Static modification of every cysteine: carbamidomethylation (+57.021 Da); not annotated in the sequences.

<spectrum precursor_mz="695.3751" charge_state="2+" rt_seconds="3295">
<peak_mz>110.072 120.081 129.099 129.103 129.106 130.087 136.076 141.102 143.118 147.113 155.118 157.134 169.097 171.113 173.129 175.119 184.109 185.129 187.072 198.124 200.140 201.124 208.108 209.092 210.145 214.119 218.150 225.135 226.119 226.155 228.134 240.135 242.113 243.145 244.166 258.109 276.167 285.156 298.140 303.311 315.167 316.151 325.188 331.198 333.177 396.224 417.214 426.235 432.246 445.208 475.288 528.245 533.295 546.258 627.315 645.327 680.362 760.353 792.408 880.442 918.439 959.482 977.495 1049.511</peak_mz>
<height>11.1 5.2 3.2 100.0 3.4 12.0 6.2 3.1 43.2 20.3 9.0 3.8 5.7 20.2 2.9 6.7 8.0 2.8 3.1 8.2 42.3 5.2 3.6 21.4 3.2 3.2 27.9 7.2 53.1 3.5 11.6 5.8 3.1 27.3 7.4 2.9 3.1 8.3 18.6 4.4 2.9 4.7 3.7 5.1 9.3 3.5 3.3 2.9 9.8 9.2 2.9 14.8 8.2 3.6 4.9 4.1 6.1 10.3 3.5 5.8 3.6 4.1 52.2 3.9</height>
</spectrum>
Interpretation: AVNKPAEFTVDAK
Assignment confidence: firm
Precursor error: +4.1 ppm | Explained intensity: 59% | Bonds covered: 10 of 12 | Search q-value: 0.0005 | From protein: Filamin-A (Flna, Q8BTM8) | Position in protein: 688-700 | Protein's organism: Mus musculus | Precursor neutral mass: 1388.736 Da
Ion assignments:
- immonium F, 120.08
- y1-H2O, 129.10
- y1-NH3, 130.09
- a2, 143.12
- y1, 147.11
- b2, 171.11
- y2-H2O, 200.14
- y2-NH3, 201.12
- y2, 218.15
- b3, 285.16
- PAE internal, 298.14
- y3-H2O, 315.17
- y3-NH3, 316.15
- y3, 333.18
- b4-NH3, 396.22
- KPAE internal, 426.24
- y4, 432.25
- PAEF internal, 445.21
- y5, 533.30
- PAEFT internal, 546.26
- PAEFTV internal, 645.33
- y6, 680.36
- y8, 880.44
- y9-H2O, 959.48
- y9, 977.50

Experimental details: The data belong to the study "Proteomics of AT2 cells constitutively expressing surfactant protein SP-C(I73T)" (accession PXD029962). The specimen is from Mus musculus. Recorded for this sample: strain: C57BL/6J; material: isolated lung alveolar type 2 cells; genotype: wild type (WT/CreERT). enzyme=trypsin. Data were collected with HCD fragmentation on Q Exactive HF.